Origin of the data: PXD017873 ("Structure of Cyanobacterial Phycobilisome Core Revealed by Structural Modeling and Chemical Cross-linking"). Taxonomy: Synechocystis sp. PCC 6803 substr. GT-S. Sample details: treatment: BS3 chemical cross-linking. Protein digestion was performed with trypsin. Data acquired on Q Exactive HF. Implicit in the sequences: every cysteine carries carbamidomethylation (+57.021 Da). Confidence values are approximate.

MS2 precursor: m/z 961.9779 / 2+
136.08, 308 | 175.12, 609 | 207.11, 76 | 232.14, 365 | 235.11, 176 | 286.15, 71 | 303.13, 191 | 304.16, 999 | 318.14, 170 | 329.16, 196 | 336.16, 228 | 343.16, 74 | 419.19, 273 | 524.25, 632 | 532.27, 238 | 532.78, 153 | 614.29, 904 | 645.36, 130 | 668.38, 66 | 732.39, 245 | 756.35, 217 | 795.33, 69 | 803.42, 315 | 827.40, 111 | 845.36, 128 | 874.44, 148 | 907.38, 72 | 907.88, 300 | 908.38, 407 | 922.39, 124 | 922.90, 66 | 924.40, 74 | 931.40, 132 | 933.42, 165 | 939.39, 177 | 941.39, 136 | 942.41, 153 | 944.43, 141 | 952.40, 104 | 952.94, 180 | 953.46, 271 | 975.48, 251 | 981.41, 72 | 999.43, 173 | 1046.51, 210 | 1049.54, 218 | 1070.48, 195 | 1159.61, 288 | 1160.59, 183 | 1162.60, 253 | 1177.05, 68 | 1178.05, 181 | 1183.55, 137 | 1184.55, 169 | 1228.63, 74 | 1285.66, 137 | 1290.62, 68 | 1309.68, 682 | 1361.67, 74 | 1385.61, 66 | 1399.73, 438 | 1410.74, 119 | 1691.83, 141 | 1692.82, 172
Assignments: 175.12 -> y1 +R, 232.14 -> y2 +G, 524.25 -> y4 +YE, 1049.54 -> y9, 1162.60 -> y10 +L, 1309.68 -> y11 +F, 329.16 -> b3 +GRD, 614.29 -> b6 +GID, 874.44 -> b8 +FL, 1399.73 -> b13, 1691.83 -> b15 +YE, 1692.82 -> y15-NH3, 136.08 -> Y immonium
Matches:
1. GRDGIDFLPLTVDYEGR, probability 90%
Molecular formula: C85H131N23O28; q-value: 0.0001; Source protein: Polyribonucleotide nucleotidyltransferase (pnp, P72659); Protein positions: 48-64; Neutral mass: 1921.941 Da; Stretches of unproven order: G1-D3, G4-D6, P9-D13, Y14-E15